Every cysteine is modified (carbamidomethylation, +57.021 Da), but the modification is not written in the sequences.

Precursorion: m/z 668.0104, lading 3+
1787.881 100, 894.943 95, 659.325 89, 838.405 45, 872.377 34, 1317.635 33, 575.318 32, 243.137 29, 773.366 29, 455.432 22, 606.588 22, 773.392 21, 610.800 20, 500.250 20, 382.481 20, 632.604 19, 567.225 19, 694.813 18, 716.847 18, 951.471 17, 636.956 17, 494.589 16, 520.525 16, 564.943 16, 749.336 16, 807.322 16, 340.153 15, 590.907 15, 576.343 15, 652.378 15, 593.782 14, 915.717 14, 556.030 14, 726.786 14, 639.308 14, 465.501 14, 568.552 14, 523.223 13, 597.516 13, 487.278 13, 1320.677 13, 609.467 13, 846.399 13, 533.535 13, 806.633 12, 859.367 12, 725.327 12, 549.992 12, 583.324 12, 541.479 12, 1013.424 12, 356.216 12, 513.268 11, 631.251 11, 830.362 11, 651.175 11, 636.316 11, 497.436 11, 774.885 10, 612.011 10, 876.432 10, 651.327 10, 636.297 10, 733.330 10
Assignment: TILELDPCEDKIEWIK (90%)
Modified residues: only the fixed ones; Monoisotopic mass: 2001.0129 Da; Precursor mass error: -1.8 ppm; Share of listed intensity explained: 26%; Backbone bonds with an ion: 6 of 15; Taxon: Mus musculus; Neutral mass: 2001.009 Da; Order not fixed by the main ion series: T1-I2, L3-E4, C8-I12, E13-K16
Peak annotations: int ILE at 356.216, y4 at 575.318, y9(2+) at 610.800, y10(2+) at 659.325, y11(2+) at 716.847, y12(2+) at 773.392, y10 at 1317.635, y14 at 1787.881

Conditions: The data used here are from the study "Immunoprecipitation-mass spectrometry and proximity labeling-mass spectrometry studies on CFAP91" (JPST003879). The sample originates from Mus musculus. Sample conditions: method: nanoLC-MS/MS, timsTOF Pro. Protease for the digest: trypsin.